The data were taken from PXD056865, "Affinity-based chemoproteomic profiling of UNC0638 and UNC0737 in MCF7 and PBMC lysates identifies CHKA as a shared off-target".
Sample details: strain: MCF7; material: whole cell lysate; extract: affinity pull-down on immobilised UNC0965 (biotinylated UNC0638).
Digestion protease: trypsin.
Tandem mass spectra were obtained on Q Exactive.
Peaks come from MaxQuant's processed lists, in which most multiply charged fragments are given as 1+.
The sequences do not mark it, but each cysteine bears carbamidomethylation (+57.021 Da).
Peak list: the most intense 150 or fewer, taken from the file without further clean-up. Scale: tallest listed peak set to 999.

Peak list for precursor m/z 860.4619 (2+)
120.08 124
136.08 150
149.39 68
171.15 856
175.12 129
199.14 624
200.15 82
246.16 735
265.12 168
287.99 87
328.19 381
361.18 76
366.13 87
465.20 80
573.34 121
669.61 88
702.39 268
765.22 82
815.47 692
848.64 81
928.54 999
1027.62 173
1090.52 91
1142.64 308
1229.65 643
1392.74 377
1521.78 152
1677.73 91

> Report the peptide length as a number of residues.
Length: 15 residues.

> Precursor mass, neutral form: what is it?
The expression (m/z − 1.00728) × 2 evaluates to 1718.909 Da.

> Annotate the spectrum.
| m/z | ion |
|---|---|
| 175.12 | y1 |
| 246.16 | y2 |
| 361.18 | y3 |
| 573.34 | y5 |
| 702.39 | y6 |
| 815.47 | y7 |
| 928.54 | y8 |
| 1027.62 | y9 |
| 1142.64 | y10 |
| 1229.65 | y11 |
| 1392.74 | y12 |
| 1521.78 | y13 |
| 199.14 | b2 |
| 328.19 | b3 |
| 171.15 | a2 |
| 366.13 | int YSD |
| 465.20 | int YSDV |
| 136.08 | imm. Y |
| 200.15 | b2 13C |

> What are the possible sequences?
VVEYSDVILEVLDAR
Posterior probability: 0.99

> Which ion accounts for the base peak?
m/z 928.54 is labelled y8, which refers to the last 8 residues (ILEVLDAR), charge 1+.

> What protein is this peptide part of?
Guanine nucleotide-binding protein-like 3-like protein (GNL3L, Q9NVN8), residues 131 to 145.

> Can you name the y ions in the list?
y1, y2, y3, y5, y6, y7, y8, y9, y10, y11, y12 and y13.